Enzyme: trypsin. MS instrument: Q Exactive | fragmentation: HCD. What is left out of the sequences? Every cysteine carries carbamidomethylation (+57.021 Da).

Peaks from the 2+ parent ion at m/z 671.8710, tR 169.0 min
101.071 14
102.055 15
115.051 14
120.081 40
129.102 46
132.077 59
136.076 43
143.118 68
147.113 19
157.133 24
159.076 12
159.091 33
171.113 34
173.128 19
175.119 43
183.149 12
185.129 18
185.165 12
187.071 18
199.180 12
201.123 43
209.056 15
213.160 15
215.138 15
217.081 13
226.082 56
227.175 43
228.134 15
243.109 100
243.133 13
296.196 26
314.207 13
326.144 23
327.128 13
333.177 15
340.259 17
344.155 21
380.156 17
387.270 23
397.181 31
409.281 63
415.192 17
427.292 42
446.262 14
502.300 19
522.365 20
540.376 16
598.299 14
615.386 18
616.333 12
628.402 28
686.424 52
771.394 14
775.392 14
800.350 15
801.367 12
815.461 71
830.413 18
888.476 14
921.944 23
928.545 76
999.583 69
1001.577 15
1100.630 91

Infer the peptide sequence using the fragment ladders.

A neutral mass of 1341.727 Da follows from the precursor at m/z 671.8710 with charge 2+.

From a start of water plus a proton (19.018), the y ions read from the C-terminal end:
y1 175.119: +156.101 = R
y3 387.270: +212.151 = a gap that fits L/I + V (order open)
y4 502.300: +115.030 = D
y5 615.386: +113.086 = L/I
y6 686.424: +71.038 = A
y7 815.461: +129.037 = E
y8 928.545: +113.084 = L/I
y9 999.583: +71.038 = A
y10 1100.630: +101.047 = T
Spacing between the final y ion and MH+: 242.10 = a gap that fits N + Q (order open)

b series, reading in from the N-terminus, initial value a proton (1.007):
b2 243.109: +242.102 = a gap that fits N + Q (order open)
b3 344.155: +101.046 = T
b4 415.192: +71.037 = A

Together the steps give [242.102 Da]TALEALD[212.151 Da]R, with each open stretch written as its mass. Read L as L or I.

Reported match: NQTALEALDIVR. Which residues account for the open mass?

Gap 242.102 -> NQ (242.102)
Gap 212.151 -> IV (212.152)
Calculated mass 1341.725 Da; observed 1341.727 Da.

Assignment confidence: very high, 99%
Assigned peaks: 101.071: Imm-Q; 102.055: Imm-E; 175.119: y1; 226.082: b2-17; 243.109: b2; 326.144: b3-18; 327.128: b3-17; 344.155: b3; 387.270: y3; 397.181: b4-18; 415.192: b4; 502.300: y4; 615.386: y5; 686.424: y6; 815.461: y7; 928.545: y8; 999.583: y9; 1100.630: y10